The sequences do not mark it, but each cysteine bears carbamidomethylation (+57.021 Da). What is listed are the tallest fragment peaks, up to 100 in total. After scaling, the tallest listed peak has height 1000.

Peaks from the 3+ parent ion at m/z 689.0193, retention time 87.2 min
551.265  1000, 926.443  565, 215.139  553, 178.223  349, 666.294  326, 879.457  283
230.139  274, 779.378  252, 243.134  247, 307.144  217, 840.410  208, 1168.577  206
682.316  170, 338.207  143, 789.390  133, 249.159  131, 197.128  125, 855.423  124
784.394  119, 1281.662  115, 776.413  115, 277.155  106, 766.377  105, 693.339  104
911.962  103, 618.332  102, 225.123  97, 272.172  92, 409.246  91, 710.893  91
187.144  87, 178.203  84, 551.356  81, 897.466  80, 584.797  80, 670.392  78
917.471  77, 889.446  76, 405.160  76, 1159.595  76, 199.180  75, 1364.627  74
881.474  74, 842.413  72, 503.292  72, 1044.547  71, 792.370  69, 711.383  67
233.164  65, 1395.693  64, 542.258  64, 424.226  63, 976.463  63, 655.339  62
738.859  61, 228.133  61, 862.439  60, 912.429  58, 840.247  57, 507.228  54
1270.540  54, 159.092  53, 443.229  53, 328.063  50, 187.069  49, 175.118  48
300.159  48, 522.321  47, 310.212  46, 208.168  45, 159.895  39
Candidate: ELLADQNLK(gg)FIDPFCK
Confidence in the match: confident
Other candidates: n/a
Theoretical neutral mass: 2064.0350 Da | Protein match: Ribosomal RNA processing protein 1 homolog B (RRP1B, Q14684) | Stretches of unproven order: E1-L2, A4-Q6, P13-F14, C15-K16
Explained peaks: {"307.14": "y2", "551.27": "y4", "666.29": "y5", "779.38": "y6", "926.44": "y7", "1168.58": "y8", "584.80": "y8 2+", "1281.66": "y9", "1395.69": "y10", "855.42": "y13 2+", "911.96": "y14 2+", "243.13": "b2", "784.39": "b7", "897.47": "b8", "225.12": "b2-H2O", "338.21": "b3-H2O", "409.25": "b4-H2O", "766.38": "b7-H2O", "879.46": "b8-H2O", "215.14": "a2", "228.13": "internal-NL", "405.16": "internal-PFC"}

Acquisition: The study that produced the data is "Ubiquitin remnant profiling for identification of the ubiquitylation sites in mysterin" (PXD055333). Organism(s): Homo sapiens. The proteins underwent trypsin digestion. The mass spectrometer used was Orbitrap Fusion Lumos, with HCD as the fragmentation method.